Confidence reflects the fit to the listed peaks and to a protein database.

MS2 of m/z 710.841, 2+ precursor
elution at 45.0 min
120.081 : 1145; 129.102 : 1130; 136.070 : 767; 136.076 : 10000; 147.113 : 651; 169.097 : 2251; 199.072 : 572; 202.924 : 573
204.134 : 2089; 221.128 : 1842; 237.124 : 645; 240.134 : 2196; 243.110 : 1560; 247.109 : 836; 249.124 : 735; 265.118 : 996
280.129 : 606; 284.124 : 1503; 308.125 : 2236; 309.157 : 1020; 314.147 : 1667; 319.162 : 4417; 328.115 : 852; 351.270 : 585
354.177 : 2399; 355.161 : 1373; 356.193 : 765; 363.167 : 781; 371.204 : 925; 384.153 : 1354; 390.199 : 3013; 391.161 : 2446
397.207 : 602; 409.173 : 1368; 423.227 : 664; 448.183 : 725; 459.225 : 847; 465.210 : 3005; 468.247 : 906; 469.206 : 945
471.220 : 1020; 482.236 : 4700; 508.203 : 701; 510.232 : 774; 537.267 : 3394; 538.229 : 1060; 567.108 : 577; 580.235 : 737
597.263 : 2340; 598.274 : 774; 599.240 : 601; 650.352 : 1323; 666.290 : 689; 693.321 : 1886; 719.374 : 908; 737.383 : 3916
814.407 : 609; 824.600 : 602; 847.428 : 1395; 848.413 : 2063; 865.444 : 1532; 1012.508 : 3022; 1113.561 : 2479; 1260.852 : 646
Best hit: SGYTFQSLFAN[+0.9840]GK - 0.99
PTMs: deamidation on N11; Elemental formula: C65H93N15O21; Calculated mass: 1419.6670 Da; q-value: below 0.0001; Precursor neutral mass: 1419.667 Da
Ion assignments: 147.113 = y(1) | 204.134 = y(2) | 319.162 = y(3) | 390.199 = y(4) | 537.267 = y(5) | 650.352 = y(6) | 737.383 = y(7) | 865.444 = y(8) | 1012.508 = y(9) | 1113.561 = y(10) | 308.125 = b(3) | 409.173 = b(4) | 129.102 = y(1)-H2O | 719.374 = y(7)-H2O | 847.428 = y(8)-H2O | 848.413 = y(8)-NH3 | 391.161 = b(4)-H2O | 538.229 = b(5)-H2O | 666.290 = b(6)-H2O | 280.129 = a(3) | 221.128 = internal-TF-CO | 237.124 = internal-YT-CO | 247.109 = internal-YT-H2O | 249.124 = internal-TF | 265.118 = internal-YT | 363.167 = internal-FQS | 469.206 = internal-GYTF | 120.081 = immonium F | 136.076 = immonium Y

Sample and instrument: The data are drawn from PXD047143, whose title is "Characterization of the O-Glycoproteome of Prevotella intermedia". The sample analysed here came from Prevotella intermedia ATCC 25611 = DSM 20706. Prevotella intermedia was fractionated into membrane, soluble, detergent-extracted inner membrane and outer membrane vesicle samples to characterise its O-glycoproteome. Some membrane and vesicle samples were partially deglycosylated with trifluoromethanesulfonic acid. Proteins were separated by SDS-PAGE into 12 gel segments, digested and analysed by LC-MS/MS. Recorded for this sample: strain: ATCC 25611. Proteolytic enzyme: trypsin. Spectrometer: Orbitrap Fusion Lumos.